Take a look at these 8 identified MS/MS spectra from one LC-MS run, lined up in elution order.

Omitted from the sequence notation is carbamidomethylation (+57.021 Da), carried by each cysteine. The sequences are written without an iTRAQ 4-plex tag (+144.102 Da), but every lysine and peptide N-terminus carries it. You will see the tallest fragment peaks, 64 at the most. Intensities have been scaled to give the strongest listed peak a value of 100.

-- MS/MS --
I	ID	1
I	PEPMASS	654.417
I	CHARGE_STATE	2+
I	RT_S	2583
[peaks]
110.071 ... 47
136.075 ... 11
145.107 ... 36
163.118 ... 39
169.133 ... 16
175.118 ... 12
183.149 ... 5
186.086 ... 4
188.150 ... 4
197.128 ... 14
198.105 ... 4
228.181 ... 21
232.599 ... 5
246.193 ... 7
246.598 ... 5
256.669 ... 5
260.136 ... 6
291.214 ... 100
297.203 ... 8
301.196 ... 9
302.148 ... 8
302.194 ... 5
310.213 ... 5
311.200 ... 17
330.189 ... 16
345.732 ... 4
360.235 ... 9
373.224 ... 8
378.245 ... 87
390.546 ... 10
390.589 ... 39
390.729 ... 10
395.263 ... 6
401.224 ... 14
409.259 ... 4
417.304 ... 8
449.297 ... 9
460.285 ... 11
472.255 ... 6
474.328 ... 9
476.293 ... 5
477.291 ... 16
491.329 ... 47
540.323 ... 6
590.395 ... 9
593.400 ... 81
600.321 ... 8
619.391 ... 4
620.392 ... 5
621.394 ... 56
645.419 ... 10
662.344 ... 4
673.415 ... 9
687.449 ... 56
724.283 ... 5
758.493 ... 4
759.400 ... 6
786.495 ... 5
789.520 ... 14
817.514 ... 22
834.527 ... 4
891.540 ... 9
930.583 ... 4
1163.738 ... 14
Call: KGFPVLSK - 0.99
Taxon: Homo sapiens
Explained peaks: cleaved tag = 145.107, internal PV-CO = 169.133, internal PV = 197.128, y1 = 291.214, internal GFP = 302.148, internal PVL = 310.213, y2-H2O = 360.235, y2 = 378.245, b5^2 = 409.259, b1 = 417.304, b2 = 474.328, y3 = 491.329, y4 = 590.395, a3 = 593.400, b3 = 621.394, prec-H2O^2 = 645.419, y5 = 687.449, a5 = 789.520, b5 = 817.514, y7 = 891.540

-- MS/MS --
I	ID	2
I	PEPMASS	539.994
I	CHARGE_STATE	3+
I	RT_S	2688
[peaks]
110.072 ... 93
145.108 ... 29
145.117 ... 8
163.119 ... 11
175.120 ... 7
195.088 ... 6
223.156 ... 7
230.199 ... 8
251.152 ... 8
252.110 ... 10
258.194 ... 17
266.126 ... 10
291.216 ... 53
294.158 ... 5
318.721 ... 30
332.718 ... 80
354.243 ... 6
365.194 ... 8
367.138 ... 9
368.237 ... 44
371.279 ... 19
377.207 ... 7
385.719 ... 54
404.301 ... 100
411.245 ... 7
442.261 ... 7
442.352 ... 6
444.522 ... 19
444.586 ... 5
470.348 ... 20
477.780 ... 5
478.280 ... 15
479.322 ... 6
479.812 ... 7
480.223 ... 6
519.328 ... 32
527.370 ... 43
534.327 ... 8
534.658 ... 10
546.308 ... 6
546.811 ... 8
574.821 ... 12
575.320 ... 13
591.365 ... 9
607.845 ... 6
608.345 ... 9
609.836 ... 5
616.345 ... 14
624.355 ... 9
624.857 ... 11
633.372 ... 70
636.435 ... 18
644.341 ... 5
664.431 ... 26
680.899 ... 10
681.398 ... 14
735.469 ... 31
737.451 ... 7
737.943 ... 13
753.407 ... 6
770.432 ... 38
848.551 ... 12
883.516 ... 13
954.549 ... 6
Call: ILVGHALHNDLK - 0.99
Taxon: Homo sapiens
Explained peaks: imm H = 110.072, cleaved tag = 145.108, internal GH = 195.088, internal LH-CO = 223.156, a1 = 230.199, internal LH = 251.152, internal HN = 252.110, b1 = 258.194, internal GHA = 266.126, y1 = 291.216, internal VGH = 294.158, b5^2 = 332.718, internal LHN = 365.194, internal HND = 367.138, b6^2 = 368.237, b2 = 371.279, y5-NH3^2 = 377.207, y5^2 = 385.719, y2 = 404.301, y6^2 = 442.261, a3 = 442.352, b3 = 470.348, y7^2 = 477.780, internal LHND = 480.223, y3 = 519.328, b4 = 527.370, prec-NH3^3 = 534.327, prec-NH3^3 M+1 = 534.658, y8^2 = 546.308, y8^2 M+1 = 546.811, y9^2 = 574.821, y9^2 M+1 = 575.320, b10^2 = 607.845, b10^2 M+1 = 608.345, y4-NH3 = 616.345, y10^2 = 624.355, y10^2 M+1 = 624.857, y4 = 633.372, a5 = 636.435, b5 = 664.431, y11^2 = 680.899, y11^2 M+1 = 681.398, b6 = 735.469, y5-NH3 = 753.407, y5 = 770.432, b7 = 848.551, y6 = 883.516, y7 = 954.549

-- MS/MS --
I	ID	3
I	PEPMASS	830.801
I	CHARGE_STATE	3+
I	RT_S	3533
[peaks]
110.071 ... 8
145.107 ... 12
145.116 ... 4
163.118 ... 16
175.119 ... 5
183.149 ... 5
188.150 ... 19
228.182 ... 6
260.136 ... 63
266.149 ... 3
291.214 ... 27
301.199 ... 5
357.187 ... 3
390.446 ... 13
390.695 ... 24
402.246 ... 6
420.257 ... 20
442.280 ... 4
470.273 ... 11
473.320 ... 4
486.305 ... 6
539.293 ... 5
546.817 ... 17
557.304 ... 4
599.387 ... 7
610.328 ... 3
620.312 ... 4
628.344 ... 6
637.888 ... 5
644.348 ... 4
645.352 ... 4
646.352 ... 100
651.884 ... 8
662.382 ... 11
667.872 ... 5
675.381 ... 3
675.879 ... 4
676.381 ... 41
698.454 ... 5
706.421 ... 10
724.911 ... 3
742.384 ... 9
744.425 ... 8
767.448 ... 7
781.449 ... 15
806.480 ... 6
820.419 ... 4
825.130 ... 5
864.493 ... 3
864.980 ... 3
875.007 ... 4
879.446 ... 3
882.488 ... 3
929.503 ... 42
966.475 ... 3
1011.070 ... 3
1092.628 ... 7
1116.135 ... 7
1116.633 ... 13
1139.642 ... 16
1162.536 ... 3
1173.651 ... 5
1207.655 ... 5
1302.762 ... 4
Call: DPLSANHSLKPLPSVPEEK - 0.99
Taxon: Homo sapiens
Explained peaks: imm H = 110.071, cleaved tag = 145.107, b1 = 260.136, y3-H2O^2 = 266.149, y1 = 291.214, b2 = 357.187, y2-H2O = 402.246, y2 = 420.257, a3 = 442.280, b3 = 470.273, internal SLK = 473.320, b4-H2O = 539.293, b4 = 557.304, b5-H2O = 610.328, internal PLSANH = 620.312, b5 = 628.344, y4 = 646.352, b10-NH3^2 = 667.872, b10^2 = 676.381, y10^2 = 706.421, b11^2 = 724.911, b6 = 742.384, y18^3 = 744.425, b12^2 = 781.449, y12^2 = 806.480, prec-NH3^3 = 825.130, b14-H2O^2 = 864.493, b14-NH3^2 = 864.980, y13^2 = 875.007, b7 = 879.446, y7 = 929.503, b8 = 966.475, y16^2 = 1011.070, y18^2 = 1116.135, y18^2 M+1 = 1116.633, y9 = 1139.642

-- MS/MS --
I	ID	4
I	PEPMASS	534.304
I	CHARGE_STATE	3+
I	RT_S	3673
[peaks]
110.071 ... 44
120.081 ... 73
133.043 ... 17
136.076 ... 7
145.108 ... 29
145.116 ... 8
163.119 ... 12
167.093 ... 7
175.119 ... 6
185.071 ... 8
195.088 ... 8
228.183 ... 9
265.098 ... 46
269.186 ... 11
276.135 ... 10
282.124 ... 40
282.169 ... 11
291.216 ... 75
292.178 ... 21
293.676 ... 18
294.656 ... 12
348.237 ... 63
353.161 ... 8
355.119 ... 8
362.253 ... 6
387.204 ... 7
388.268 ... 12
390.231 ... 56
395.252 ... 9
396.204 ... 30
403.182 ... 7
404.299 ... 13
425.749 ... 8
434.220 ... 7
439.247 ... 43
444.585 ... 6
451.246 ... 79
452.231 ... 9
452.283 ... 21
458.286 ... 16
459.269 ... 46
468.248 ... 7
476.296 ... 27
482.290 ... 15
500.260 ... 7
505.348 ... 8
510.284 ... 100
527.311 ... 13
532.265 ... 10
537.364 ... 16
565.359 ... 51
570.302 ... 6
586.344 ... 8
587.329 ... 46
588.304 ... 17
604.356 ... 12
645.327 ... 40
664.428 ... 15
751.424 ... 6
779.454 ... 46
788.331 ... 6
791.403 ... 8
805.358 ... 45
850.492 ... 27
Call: HLGIVDAFQQGK - 0.99
Taxon: Homo sapiens
Explained peaks: imm H = 110.071, imm F = 120.081, cleaved tag = 145.108, internal FQ = 276.135, b1 = 282.169, y1 = 291.216, y2 = 348.237, b6^2 = 390.231, b2 = 395.252, b7^2 = 425.749, y3-H2O = 458.286, y3-NH3 = 459.269, y3 = 476.296, a4 = 537.364, b4 = 565.359, y4-H2O = 586.344, y4-NH3 = 587.329, y4 = 604.356, b5 = 664.428, y5 = 751.424, b6 = 779.454, b7 = 850.492

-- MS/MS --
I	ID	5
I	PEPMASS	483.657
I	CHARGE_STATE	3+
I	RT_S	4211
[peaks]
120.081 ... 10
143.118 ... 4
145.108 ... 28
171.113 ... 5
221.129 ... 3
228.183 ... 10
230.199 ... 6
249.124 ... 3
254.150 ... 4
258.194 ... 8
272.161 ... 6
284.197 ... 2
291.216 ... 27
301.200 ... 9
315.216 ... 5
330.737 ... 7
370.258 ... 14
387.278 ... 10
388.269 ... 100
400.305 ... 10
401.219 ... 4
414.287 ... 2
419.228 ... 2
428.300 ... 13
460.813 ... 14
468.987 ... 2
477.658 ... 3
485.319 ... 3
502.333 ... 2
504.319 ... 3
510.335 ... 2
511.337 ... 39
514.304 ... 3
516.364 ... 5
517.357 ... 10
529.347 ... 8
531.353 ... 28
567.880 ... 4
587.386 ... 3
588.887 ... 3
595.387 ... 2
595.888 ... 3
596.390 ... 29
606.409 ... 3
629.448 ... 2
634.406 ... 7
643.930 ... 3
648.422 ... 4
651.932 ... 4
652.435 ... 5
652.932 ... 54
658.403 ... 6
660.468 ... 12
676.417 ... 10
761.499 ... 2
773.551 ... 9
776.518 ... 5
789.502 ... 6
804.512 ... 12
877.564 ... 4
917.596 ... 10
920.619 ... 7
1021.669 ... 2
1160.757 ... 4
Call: LGLTFLKPK - 0.99
Taxon: Homo sapiens
Explained peaks: imm F = 120.081, internal GL-CO = 143.118, cleaved tag = 145.108, internal GL = 171.113, internal TF-CO = 221.129, a1 = 230.199, internal TF = 249.124, internal GLT-H2O = 254.150, b1 = 258.194, internal GLT = 272.161, y1 = 291.216, b2 = 315.216, y3^2 = 330.737, y2-H2O = 370.258, y4^2 = 387.278, y2 = 388.269, a3 = 400.305, internal GLTF = 419.228, b3 = 428.300, y5^2 = 460.813, prec-H2O^3 = 477.658, y6-H2O^2 = 502.333, y6^2 = 511.337, b4 = 529.347, b7^2 = 531.353, y7^2 = 567.880, y8-H2O^2 = 587.386, y8^2 = 596.390, internal TFLK = 634.406, a5 = 648.422, b5-H2O = 658.403, y3 = 660.468, b5 = 676.417, a6 = 761.499, y4 = 773.551, b6 = 789.502, y5 = 920.619, y6 = 1021.669

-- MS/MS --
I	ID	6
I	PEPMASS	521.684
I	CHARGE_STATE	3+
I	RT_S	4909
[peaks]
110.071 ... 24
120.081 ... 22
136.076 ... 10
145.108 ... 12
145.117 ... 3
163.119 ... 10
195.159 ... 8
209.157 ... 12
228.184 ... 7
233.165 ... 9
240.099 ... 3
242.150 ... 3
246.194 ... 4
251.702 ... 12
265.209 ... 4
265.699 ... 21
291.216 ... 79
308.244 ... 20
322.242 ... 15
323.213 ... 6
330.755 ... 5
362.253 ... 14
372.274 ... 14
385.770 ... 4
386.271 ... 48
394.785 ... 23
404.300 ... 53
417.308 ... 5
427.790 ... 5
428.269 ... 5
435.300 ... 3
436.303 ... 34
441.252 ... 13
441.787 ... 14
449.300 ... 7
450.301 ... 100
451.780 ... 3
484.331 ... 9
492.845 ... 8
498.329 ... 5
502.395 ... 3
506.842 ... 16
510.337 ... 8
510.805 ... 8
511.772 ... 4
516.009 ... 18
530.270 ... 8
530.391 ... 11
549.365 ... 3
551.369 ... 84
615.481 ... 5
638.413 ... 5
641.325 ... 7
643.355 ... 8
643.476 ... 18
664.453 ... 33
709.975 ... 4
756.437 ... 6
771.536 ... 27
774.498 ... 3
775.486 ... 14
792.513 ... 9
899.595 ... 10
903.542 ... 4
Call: KLLQQLFLK - 0.99
Taxon: Homo sapiens
Explained peaks: imm F = 120.081, cleaved tag = 145.108, b1^2 = 209.157, internal LQ = 242.150, b2^2 = 265.699, y1 = 291.216, b3^2 = 322.242, b4^2 = 386.271, y2 = 404.300, b1 = 417.308, b5-NH3^2 = 441.787, b5^2 = 450.301, b6-NH3^2 = 498.329, a2 = 502.395, b6^2 = 506.842, prec-NH3^3 = 516.009, b2 = 530.391, y3 = 551.369, a3 = 615.481, b3 = 643.476, y4 = 664.453, b4 = 771.536, y5-NH3 = 775.486, y5 = 792.513, b5 = 899.595, y6-NH3 = 903.542

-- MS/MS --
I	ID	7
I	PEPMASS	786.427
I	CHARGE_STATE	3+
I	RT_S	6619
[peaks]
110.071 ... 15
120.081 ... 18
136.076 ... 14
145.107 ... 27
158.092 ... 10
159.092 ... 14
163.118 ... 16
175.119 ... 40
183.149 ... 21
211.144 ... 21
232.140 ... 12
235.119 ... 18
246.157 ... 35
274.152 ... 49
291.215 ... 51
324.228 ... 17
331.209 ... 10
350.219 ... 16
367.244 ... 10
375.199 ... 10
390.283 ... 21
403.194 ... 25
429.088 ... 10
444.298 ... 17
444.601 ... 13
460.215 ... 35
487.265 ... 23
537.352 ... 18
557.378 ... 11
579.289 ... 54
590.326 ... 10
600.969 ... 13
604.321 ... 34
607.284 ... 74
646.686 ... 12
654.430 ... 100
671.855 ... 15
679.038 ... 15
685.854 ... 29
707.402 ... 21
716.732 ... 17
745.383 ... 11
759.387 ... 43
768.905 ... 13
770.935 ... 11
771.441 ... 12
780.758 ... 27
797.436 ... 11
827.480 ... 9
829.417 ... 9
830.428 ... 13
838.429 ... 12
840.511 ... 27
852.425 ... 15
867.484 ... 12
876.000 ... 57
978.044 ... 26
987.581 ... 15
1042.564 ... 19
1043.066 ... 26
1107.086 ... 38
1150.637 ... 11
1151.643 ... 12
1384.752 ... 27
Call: EEGFPIRPHYFWPLLVGR - 0.99
Taxon: Homo sapiens
Explained peaks: imm H = 110.071, imm F = 120.081, imm Y = 136.076, cleaved tag = 145.107, y1-NH3 = 158.092, imm W = 159.092, y1 = 175.119, internal PI-CO = 183.149, internal PI = 211.144, y2 = 232.140, internal PH = 235.119, a1 = 246.157, b1 = 274.152, internal PLL = 324.228, y3 = 331.209, internal PIR = 367.244, a2 = 375.199, b2 = 403.194, y4 = 444.298, b3 = 460.215, b7^2 = 487.265, y5 = 557.378, a4 = 579.289, b9^2 = 604.321, b4 = 607.284, y6 = 654.430, b10^2 = 685.854, b11^2 = 759.387, y12^2 = 770.935, y12^2 M+1 = 771.441, prec-NH3^3 = 780.758, y13^2 = 827.480, y7 = 840.511, b12^2 = 852.425, y14-NH3^2 = 867.484, y14^2 = 876.000, y16^2 = 978.044, y8 = 987.581, y17^2 = 1042.564, y17^2 M+1 = 1043.066, y9 = 1150.637, y9 M+1 = 1151.643, y11 = 1384.752

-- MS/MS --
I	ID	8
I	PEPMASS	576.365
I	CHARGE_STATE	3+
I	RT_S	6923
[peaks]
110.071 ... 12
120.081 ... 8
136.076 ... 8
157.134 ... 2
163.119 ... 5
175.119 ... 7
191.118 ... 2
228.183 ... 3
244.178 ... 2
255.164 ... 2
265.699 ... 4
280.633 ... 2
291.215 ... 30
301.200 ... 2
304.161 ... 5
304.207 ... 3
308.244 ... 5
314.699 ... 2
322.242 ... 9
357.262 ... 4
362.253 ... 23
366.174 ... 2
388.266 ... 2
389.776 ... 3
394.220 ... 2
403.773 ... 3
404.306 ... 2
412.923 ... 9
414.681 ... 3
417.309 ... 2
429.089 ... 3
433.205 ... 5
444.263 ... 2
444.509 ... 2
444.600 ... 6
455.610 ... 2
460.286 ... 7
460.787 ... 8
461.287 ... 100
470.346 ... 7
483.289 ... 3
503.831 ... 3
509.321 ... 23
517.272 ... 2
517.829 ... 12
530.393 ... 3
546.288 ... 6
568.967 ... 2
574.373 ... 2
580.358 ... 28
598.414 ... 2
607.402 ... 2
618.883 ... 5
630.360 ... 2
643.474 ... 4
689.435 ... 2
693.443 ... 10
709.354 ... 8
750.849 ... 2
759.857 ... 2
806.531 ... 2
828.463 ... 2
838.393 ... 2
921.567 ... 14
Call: KILYDILAFAK - 0.99
Taxon: Homo sapiens
Explained peaks: imm F = 120.081, imm Y = 136.076, y3^2 = 255.164, b2^2 = 265.699, y1 = 291.215, b3^2 = 322.242, y2 = 362.253, b4^2 = 403.773, b1 = 417.309, b5^2 = 461.287, y3 = 509.321, b6^2 = 517.829, b2 = 530.393, b7^2 = 574.373, y4 = 580.358, b3 = 643.474, y5 = 693.443, b5 = 921.567

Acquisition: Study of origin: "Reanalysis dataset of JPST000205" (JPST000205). The biological source of the sample is Homo sapiens. Quantitative proteomics comparing a metastatic clone of the colorectal cancer cell line HCT116 with its non-metastatic parent clone. Samples were iTRAQ 4-plex labelled (metastatic: 116/117. Experimental condition: strain: HCT116; material: cells; health: colorectal cancer; itraq mix: metastatic clone (116, 117) vs non-metastatic parent clone (114, 115). Protein digestion was performed with trypsin. What were the spectra measured on? LTQ Orbitrap Velos.